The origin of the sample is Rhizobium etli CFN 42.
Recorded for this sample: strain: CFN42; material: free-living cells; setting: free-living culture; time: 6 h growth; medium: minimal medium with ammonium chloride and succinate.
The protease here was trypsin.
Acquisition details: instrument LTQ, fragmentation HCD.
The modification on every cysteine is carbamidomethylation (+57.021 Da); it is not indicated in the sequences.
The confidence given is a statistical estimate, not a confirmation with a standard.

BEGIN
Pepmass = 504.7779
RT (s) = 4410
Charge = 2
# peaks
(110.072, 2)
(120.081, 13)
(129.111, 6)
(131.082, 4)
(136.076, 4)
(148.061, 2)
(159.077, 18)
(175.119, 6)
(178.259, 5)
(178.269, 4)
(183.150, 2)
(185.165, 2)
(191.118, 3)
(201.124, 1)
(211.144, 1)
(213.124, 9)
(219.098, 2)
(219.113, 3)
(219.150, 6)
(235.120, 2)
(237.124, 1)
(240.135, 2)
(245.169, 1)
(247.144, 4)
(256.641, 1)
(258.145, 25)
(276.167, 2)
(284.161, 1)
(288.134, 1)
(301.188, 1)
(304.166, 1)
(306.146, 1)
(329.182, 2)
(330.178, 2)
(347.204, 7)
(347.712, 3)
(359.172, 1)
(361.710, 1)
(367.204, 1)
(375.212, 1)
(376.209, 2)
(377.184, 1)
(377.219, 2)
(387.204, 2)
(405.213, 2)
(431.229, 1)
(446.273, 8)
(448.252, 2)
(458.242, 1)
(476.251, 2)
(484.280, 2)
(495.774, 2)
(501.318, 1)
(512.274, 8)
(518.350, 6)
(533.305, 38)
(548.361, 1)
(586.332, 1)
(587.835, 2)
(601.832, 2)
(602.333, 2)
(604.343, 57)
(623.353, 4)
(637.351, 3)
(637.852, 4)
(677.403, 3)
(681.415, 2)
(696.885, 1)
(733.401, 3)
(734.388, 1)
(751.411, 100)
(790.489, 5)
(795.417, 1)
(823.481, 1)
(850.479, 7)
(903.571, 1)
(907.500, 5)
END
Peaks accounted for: {"175.119": "y1 +R", "276.167": "y2 +T", "347.204": "y3 +A", "446.273": "y4 +V", "533.305": "y5 +S", "604.343": "y6 +A", "751.411": "y7 +F", "376.209": "y7^2", "850.479": "y8 +V", "907.500": "y9 +G", "159.077": "b2 +TG", "258.145": "b3 +V", "405.213": "b4 +F", "476.251": "b5 +A", "330.178": "y3-NH3", "586.332": "y6-H2O", "734.388": "y7-NH3", "367.204": "y7-H2O^2", "240.135": "b3-H2O", "387.204": "b4-H2O", "458.242": "b5-H2O", "131.082": "a2", "377.219": "a4", "495.774": "prec-H2O^2", "191.118": "internal FA-CO", "219.113": "internal FA", "219.150": "internal VF-CO", "247.144": "internal VF", "288.134": "internal FAS-H2O", "304.166": "internal GVF", "306.146": "internal FAS", "329.182": "internal ASVA", "120.081": "imm. F"}
Match: TGVFASVATR
P(correct): 0.99
Modified residues: none | Theoretical neutral mass: 1007.5400 Da | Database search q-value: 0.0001